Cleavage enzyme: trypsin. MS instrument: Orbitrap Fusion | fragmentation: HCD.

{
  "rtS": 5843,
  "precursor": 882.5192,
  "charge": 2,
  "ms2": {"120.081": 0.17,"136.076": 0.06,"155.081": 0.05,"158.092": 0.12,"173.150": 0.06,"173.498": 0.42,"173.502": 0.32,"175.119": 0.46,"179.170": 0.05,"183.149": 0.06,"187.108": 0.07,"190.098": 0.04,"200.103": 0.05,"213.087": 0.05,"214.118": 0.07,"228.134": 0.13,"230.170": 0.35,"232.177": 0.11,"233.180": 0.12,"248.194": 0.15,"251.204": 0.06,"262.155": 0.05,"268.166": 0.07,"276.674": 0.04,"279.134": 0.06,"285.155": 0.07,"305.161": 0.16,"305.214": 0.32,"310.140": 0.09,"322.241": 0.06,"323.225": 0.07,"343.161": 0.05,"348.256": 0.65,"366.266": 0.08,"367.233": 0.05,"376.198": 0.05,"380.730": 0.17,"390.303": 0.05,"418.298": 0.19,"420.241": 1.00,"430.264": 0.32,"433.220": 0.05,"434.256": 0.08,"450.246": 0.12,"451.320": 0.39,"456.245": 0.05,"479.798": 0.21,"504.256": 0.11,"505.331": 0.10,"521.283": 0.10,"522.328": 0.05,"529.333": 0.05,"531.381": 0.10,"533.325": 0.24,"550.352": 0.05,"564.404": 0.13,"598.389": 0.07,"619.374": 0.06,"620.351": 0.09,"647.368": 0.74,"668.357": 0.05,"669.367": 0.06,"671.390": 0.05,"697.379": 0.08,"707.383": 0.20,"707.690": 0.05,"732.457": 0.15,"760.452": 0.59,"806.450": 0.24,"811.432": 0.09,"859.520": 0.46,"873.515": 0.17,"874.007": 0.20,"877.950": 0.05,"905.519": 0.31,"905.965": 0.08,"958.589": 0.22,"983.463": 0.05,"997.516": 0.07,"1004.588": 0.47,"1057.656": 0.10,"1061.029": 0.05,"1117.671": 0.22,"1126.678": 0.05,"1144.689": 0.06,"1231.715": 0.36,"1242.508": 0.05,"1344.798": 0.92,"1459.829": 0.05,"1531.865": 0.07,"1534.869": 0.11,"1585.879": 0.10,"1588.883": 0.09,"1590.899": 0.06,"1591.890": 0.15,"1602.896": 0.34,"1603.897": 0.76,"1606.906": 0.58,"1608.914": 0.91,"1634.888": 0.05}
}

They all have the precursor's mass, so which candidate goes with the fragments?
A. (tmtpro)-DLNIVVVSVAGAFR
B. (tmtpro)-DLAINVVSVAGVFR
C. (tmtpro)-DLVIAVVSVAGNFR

(tmtpro)-DLNIVVVSVAGAFR (A).

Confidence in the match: almost certain
Peak labels:
immonium F 120.081
y(1)-NH3+ 158.092
y(1)+ 175.119
VS internal 187.108
AGA internal 200.103
LN internal 228.134
y(2)-NH3+ 305.161
cleaved tag 305.214
y(3)-NH3+ 376.198
b(1)+ 420.241
y(4)-NH3+ 433.220
y(4)+ 450.246
y(5)-NH3+ 504.256
a(2)+ 505.331
y(5)+ 521.283
b(2)+ 533.325
a(3)+ 619.374
y(6)+ 620.351
b(3)+ 647.368
y(7)+ 707.383
a(4)+ 732.457
b(4)+ 760.452
y(8)+ 806.450
b(5)+ 859.520
prec-H2O++ 873.515
prec-NH3++ 874.007
y(9)+ 905.519
b(6)+ 958.589
y(10)+ 1004.588
b(7)+ 1057.656
y(11)+ 1117.671
b(8)-H2O+ 1126.678
b(8)+ 1144.689
y(12)+ 1231.715
y(13)+ 1344.798